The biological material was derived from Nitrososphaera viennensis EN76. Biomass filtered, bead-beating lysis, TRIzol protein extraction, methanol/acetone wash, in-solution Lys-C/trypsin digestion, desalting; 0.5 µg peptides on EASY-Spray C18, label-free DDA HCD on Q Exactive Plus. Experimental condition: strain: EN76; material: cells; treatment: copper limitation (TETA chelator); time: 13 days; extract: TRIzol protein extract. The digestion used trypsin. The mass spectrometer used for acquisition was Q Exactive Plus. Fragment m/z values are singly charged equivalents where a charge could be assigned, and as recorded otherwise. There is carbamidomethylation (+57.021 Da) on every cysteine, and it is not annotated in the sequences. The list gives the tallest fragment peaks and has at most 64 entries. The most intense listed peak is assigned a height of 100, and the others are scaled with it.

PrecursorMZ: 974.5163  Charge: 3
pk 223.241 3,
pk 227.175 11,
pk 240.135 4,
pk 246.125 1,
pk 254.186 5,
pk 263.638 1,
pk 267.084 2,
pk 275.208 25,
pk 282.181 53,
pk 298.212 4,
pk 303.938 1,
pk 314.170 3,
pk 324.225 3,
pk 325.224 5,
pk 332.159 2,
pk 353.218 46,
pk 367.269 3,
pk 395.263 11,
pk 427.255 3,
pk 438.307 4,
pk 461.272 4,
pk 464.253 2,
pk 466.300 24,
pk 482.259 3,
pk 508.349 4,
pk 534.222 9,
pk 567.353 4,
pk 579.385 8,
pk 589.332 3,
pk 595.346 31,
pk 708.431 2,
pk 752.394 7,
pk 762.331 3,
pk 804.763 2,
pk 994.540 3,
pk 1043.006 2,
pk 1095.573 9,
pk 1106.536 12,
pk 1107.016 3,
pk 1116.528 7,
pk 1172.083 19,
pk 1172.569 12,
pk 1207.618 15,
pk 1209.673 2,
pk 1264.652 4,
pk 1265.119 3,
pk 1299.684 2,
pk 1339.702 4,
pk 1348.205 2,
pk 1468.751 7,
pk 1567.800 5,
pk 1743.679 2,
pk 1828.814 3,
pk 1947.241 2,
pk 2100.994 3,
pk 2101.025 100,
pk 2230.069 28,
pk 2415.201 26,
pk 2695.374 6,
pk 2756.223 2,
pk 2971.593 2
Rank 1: LLPAIALEPFSSDVEMLTNKYQADKK (confident)
Elemental formula: C132H213N31O41S | Theoretical neutral mass: 2920.5256 Da | Mass error: +0.5 ppm | Intensity explained: 81% | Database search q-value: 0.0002 | Taxon: Nitrososphaera viennensis
Fragment annotation:
mz,ion
2101.025,y18
282.181,internal LPA
353.218,internal PAIA
595.346,internal PAIALE
2230.069,y19
275.208,y2
466.300,internal PAIAL
1172.083,y20++
1207.618,y21++
1106.536,y19-H2O++
395.263,b4
227.175,b2
1095.573,y9
534.222,internal PFSSD
579.385,b6
1468.751,y12
752.394,y6
2695.374,y24
1567.800,y13
508.349,b5
461.272,y4
298.212,internal IAL
1339.702,y11
589.332,y5
1107.016,y19-NH3++
427.255,internal IALE
994.540,y8
367.269,a4
314.170,internal ALE
324.225,b3
1348.205,y24++
1299.684,y23++
332.159,internal PFS